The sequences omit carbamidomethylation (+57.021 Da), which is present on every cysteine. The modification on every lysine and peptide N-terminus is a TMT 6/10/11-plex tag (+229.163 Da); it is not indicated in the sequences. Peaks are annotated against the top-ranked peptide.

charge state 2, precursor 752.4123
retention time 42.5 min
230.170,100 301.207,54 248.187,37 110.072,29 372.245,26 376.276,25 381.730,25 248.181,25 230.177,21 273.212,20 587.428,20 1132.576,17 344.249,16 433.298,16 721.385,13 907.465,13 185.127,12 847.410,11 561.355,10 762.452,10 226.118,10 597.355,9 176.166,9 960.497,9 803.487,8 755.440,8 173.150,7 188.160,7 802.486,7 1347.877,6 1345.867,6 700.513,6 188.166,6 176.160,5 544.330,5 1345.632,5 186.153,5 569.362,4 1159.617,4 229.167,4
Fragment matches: [(376.276, "y1"), (433.298, "y2"), (561.355, "y3"), (721.385, "y4"), (907.465, "y5"), (1132.576, "y7"), (301.207, "b1"), (372.245, "b2"), (597.355, "b4"), (544.330, "y3-NH3"), (273.212, "a1"), (344.249, "a2"), (569.362, "a4"), (230.170, "cleaved tag")]
Match: AAPQWCQGK
Estimated confidence: secure
Other candidates: none close
Precursor error: +2.0 ppm | Share of listed intensity explained: 52% | Bond coverage: 7 of 8 | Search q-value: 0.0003 | Species: Homo sapiens | Stretches of unproven order: P3-Q4

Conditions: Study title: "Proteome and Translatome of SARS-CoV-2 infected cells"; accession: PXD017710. Sample from Homo sapiens. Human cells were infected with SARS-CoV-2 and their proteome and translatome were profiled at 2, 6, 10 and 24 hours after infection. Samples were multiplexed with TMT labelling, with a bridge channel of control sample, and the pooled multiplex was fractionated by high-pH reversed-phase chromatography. Experimental condition: run type: fraction series; material: cells; fraction: 6. Proteins were digested with trypsin. The instrument was Q Exactive HF, and the fragmentation method was HCD.